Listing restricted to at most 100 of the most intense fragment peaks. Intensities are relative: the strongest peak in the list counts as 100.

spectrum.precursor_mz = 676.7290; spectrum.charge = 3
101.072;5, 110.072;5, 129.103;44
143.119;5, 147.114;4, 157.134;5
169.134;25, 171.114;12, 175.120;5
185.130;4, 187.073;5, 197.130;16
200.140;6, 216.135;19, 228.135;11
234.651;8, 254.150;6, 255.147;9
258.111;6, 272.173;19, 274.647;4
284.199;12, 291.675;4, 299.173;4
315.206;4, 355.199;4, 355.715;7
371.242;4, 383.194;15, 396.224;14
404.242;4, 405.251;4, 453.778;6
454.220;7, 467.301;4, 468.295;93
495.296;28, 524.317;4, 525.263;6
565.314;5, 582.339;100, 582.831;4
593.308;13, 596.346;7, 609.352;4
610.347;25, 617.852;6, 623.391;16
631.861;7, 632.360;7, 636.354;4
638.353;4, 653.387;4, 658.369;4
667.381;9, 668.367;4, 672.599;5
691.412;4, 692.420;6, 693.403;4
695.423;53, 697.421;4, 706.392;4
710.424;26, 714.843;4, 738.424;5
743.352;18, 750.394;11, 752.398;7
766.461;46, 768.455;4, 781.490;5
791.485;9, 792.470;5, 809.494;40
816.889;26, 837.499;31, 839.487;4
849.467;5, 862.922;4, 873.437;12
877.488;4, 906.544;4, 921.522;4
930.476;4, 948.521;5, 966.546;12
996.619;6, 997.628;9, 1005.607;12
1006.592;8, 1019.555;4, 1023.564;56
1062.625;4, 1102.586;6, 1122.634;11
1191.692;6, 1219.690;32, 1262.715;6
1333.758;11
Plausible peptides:
1) VSKPGLQVPVGEAAINPVPR	99%
PTMs: none; Molecular formula: C91H154N26O26; Monoisotopic mass: 2027.1528 Da; Mass error: +6.1 ppm; Explained intensity: 73%; Backbone bonds with an ion: 14 of 19; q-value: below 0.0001; Protein: Cobalt-precorrin-5B C(1)-methyltransferase (cbiD, A0A8S0WZD1); Neutral mass: 2027.165 Da
Peaks accounted for: 175.120: y1, 272.173: y2, 371.242: y3, 468.295: y4, 234.651: y4++, 582.339: y5, 291.675: y5++, 695.423: y6, 766.461: y7, 837.499: y8, 966.546: y9, 1023.564: y10, 1122.634: y11, 1219.690: y12, 610.347: y12++, 315.206: b3, 710.424: b7, 355.715: b7++, 809.494: b8, 405.251: b8++, 906.544: b9, 453.778: b9++, 1005.607: b10, 1062.625: b11, 1191.692: b12, 596.346: b12++, 1262.715: b13, 631.861: b13++, 1333.758: b14, 667.381: b14++, 255.147: y2-NH3, 565.314: y5-NH3, 948.521: y9-H2O, 692.420: b7-H2O, 693.403: b7-NH3, 791.485: b8-H2O, 792.470: b8-NH3, 658.369: b14-H2O++, 143.119: GL-CO internal, 157.134: AI-CO internal, 169.134: VP-CO internal, 171.114: GL internal, 185.130: AI internal, 187.073: GE internal, 197.130: VP internal, 200.140: QV-CO internal, 216.135: SK internal, 228.135: QV internal, 254.150: PVG internal, 258.111: GEA internal, 299.173: GLQ internal, 383.194: PVGE internal, 396.224: PGLQ internal, 495.296: PGLQV internal, 101.072: immonium Q, 632.360: b13++ isotope

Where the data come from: The biological material was derived from Acididesulfobacillus acetoxydans. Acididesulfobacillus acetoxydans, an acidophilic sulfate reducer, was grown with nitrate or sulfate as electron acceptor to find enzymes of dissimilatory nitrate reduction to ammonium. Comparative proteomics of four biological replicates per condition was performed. Recorded for this sample: strain: DSM 29876; material: cells; medium: anoxic basal medium with glycerol and yeast extract; time: mid-exponential phase; treatment: sulfate as electron acceptor (20 mM sulfate). Cleavage enzyme: trypsin. Fragment spectra were generated by HCD and measured on Orbitrap Exploris 480.